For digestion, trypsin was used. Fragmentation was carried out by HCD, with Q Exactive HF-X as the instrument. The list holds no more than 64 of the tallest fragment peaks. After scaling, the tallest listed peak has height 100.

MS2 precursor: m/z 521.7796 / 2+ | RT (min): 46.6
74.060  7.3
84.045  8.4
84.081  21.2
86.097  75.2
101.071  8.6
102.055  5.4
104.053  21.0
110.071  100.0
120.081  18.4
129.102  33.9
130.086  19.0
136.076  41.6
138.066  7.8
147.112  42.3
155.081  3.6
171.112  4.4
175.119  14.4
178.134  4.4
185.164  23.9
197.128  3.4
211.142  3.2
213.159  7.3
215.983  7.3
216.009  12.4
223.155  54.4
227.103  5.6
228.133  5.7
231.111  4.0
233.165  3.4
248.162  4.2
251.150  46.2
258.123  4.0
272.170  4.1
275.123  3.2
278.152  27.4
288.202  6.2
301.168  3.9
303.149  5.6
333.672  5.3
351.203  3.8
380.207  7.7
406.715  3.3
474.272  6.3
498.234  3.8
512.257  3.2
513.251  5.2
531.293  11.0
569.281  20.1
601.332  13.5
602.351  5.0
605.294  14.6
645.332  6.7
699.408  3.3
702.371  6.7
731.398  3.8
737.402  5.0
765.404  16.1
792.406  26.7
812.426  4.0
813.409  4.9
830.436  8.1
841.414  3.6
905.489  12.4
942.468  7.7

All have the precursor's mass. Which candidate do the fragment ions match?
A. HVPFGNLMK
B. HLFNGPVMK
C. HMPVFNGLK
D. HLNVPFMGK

Option B: HLFNGPVMK. Count of matched b and y ions: 4 for A, 12 for B, 2 for C and 4 for D.

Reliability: 99%
Peak labels: imm(K-NH3) 84.081, imm(L/I) 86.097, imm(M) 104.053, imm(H) 110.071, imm(F) 120.081, y1-H2O 129.102, y1-NH3 130.086, y1 147.112, int GP 155.081, int PV 197.128, a2 223.155, b2 251.150, y2 278.152, b6 2+ 333.672, b3-H2O 380.207, y4 474.272, b4 512.257, y5 531.293, b5 569.281, y6 645.332, b7 765.404, y7 792.406, y8 905.489